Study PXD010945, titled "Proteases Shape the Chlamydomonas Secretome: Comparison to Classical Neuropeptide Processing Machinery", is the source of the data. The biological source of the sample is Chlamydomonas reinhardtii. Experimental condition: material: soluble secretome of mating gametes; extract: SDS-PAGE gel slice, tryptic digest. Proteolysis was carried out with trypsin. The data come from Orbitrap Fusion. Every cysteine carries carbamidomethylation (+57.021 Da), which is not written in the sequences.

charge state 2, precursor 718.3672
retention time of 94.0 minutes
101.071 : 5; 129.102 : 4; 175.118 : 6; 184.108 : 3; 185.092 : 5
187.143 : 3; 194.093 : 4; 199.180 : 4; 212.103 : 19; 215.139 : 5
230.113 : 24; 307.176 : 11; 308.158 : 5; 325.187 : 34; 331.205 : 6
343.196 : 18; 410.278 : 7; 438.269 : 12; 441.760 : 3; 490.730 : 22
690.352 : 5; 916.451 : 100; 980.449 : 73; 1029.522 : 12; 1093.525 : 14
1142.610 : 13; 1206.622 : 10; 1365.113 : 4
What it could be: {"QTLLPEM[+15.9949]FEGVR": "90%"}
Mods: oxidation on M7
Chemical formula: C63H102N16O20S
Precursor mass error: +1.5 ppm
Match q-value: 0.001
Assigned peaks: 175.12 y1 | 331.21 y3 | 980.45 y8 | 490.73 y8^2+ | 1093.53 y9 | 1206.62 y10 | 230.11 b2 | 343.20 b3 | 690.35 y6-CH4SO | 916.45 y8-CH4SO | 1142.61 y10-CH4SO | 212.10 b2-H2O | 325.19 b3-H2O | 438.27 b4-H2O | 101.07 a1 | 187.14 int(TL-CO) | 215.14 int(TL)